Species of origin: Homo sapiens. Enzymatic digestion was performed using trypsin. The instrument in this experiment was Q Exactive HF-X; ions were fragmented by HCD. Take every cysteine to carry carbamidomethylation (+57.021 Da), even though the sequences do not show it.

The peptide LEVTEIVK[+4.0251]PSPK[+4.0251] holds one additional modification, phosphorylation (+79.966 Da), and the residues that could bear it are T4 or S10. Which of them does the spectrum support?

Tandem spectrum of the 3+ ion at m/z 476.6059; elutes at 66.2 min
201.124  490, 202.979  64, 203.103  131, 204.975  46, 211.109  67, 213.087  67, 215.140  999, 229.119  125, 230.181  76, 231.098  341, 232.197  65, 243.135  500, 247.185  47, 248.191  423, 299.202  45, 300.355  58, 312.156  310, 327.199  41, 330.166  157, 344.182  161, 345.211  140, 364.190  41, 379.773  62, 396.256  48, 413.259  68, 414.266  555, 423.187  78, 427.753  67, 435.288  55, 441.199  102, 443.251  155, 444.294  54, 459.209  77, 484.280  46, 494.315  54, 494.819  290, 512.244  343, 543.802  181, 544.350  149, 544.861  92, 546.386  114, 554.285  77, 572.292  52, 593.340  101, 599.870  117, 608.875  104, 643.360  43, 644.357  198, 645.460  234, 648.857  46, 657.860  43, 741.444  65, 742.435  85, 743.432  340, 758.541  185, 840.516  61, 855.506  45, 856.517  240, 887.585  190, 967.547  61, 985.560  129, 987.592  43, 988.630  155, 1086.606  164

The ions y4 at 512.244, y6 at 743.432 and y7 at 856.517 fit S10 and not T4. LEVTEIVK[+4.0251]PS[+79.9663]PK[+4.0251], with S10 as the site.

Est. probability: 0.99
Annotation: 248.191 -> y2, 512.244 -> y4, 644.357 -> y5, 743.432 -> y6, 856.517 -> y7, 985.560 -> y8, 1086.606 -> y9, 543.802 -> y9²⁺, 593.340 -> y10²⁺, 657.860 -> y11²⁺, 243.135 -> b2, 443.251 -> b4, 572.292 -> b5, 230.181 -> y2-H2O, 414.266 -> y4-H3PO4, 546.386 -> y5-H3PO4, 645.460 -> y6-H3PO4, 758.541 -> y7-H3PO4, 379.773 -> y7-H3PO4²⁺, 887.585 -> y8-H3PO4, 967.547 -> y8-H2O, 444.294 -> y8-H3PO4²⁺, 484.280 -> y8-H2O²⁺, 988.630 -> y9-H3PO4, 494.819 -> y9-H3PO4²⁺, 544.350 -> y10-H3PO4²⁺, 608.875 -> y11-H3PO4²⁺, 648.857 -> y11-H2O²⁺, 554.285 -> b5-H2O, 215.140 -> a2, 201.124 -> int VT, 203.103 -> int TE-CO, 211.109 -> int EV-H2O, 213.087 -> int TE-H2O, 229.119 -> int EV, 231.098 -> int TE, 232.197 -> int VK[+4.0251], 312.156 -> int EVT-H2O, 330.166 -> int EVT, 344.182 -> int TEI, 459.209 -> int EVTE